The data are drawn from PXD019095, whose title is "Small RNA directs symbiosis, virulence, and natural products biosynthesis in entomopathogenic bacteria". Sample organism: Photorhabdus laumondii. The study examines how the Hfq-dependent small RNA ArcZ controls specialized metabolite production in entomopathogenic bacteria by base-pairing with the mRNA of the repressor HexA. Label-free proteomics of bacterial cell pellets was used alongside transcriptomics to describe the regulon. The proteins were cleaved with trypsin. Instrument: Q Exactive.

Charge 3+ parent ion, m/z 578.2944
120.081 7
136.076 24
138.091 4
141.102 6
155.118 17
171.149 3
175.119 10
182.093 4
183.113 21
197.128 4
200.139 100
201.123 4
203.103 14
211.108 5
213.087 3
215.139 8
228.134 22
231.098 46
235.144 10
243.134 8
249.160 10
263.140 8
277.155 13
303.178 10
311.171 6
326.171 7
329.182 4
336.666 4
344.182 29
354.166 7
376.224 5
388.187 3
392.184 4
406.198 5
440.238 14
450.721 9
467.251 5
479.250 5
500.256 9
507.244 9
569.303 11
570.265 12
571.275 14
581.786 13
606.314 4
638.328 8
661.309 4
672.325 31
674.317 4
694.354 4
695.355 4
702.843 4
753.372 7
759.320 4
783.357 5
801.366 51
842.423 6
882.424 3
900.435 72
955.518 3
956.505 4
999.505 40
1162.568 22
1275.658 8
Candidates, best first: {"NLTELYVVETMHQR": "99%"}
PTMs: none
Elemental formula: C75H121N21O24S
Monoisotopic mass: 1731.8614 Da
Mass error: -0.0 ppm
Share of listed intensity explained: 80%
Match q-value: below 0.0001
Protein: Cytokinin riboside 5'-monophosphate phosphoribohydrolase (GPY51_00720, A0A6L9JM34)
Position in protein: 77-90
Identified fragments:
m/z 136.076: imm. Y
m/z 175.119: y1
m/z 197.128: internal LT-H2O
m/z 200.139: a2
m/z 203.103: internal TE-CO
m/z 211.108: b2-NH3
m/z 213.087: internal TE-H2O
m/z 215.139: internal LT
m/z 228.134: b2
m/z 231.098: internal TE
m/z 235.144: internal YV-CO
m/z 243.134: internal EL
m/z 249.160: internal LY-CO
m/z 263.140: internal YV
m/z 277.155: internal LY
m/z 303.178: y2
m/z 311.171: b3-H2O
m/z 326.171: internal LTE-H2O
m/z 329.182: b3
m/z 336.666: y5++
m/z 344.182: internal LTE
m/z 376.224: internal LYV
m/z 388.187: internal ELY-H2O
m/z 392.184: y6-H2O++
m/z 406.198: internal ELY
m/z 440.238: y3
m/z 450.721: y7++
m/z 500.256: y8++
m/z 507.244: internal TELY
m/z 571.275: y4
m/z 581.786: y9++
m/z 638.328: y10++
m/z 672.325: y5
m/z 753.372: y12++
m/z 783.357: y6-H2O
m/z 801.366: y6
m/z 882.424: y7-H2O
m/z 900.435: y7
m/z 999.505: y8
m/z 1275.658: y10